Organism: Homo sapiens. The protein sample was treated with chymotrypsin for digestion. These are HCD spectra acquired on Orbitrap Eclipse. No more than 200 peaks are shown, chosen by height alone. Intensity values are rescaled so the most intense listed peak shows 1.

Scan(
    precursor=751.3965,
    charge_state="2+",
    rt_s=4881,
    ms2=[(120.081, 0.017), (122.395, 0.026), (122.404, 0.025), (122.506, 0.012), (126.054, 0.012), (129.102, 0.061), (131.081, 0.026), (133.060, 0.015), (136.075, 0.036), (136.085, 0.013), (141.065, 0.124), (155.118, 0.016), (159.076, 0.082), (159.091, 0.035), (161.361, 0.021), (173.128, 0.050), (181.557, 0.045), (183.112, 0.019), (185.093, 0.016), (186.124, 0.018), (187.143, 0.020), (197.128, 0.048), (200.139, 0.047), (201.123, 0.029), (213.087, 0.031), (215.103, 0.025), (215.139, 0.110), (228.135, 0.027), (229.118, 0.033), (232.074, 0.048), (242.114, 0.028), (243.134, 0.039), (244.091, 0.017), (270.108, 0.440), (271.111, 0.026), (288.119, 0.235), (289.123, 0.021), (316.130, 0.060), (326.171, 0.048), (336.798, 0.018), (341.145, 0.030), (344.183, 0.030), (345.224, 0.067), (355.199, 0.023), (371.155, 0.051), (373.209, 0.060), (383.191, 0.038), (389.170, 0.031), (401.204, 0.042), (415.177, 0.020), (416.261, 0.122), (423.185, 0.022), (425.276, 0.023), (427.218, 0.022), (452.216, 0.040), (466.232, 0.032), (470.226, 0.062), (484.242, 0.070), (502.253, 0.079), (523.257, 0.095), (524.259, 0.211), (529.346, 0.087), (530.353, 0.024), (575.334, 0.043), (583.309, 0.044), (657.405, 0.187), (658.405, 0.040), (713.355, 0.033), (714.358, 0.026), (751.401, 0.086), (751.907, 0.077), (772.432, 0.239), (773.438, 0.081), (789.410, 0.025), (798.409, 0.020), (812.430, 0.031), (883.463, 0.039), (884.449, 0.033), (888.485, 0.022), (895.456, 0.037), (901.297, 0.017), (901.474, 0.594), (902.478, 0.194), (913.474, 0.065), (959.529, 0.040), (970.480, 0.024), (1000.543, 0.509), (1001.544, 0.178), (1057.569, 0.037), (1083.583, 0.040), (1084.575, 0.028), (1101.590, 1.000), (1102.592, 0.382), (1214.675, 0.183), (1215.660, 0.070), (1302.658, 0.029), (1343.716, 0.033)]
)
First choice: GTEITVEDQLARGL [almost certain]
Molecular formula: C63H108N18O24
Calculated mass: 1500.7784 Da
Error: +0.0 ppm
Share of listed intensity explained: 76%
Cleavages seen: 10 of 13
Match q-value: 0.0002
Taxon: Homo sapiens
Order taken from the database: G1-T2, R12-L14
Peak annotations: y3 +RGL (345.224); y4 +A (416.261); y5 +L (529.346); y6 +Q (657.405); y7 +D (772.432); y8 +E (901.474); y9 +V (1000.543); y10 +T (1101.590); y11 +I (1214.675); y12 +E (1343.716); b2 +GT (159.076); b3 +E (288.119); b4 +I (401.204); b5 +T (502.253); y8-H2O (883.463); y8-NH3 (884.449); y10-H2O (1083.583); b2-H2O (141.065); b3-H2O (270.108); b4-H2O (383.191); b5-H2O (484.242); b6-H2O (583.309); a2 (131.081); a4 (373.209); precursor^2+ (751.401); internal TV-CO (173.128); internal TV-H2O (183.112); internal IT-CO (187.143); internal IT-H2O (197.128); internal TV (201.123); internal IT (215.139); internal VE (229.118); internal EI (243.134); internal DQ (244.091); internal TEI-H2O (326.171); internal TEI (344.183); b3-H2O M+1 (271.111); b3 M+1 (289.123); y5 M+1 (530.353); y6 M+1 (658.405); precursor^2+ M+1 (751.907); y7 M+1 (773.438); y8 M+1 (902.478); y9 M+1 (1001.544); y10 M+1 (1102.592)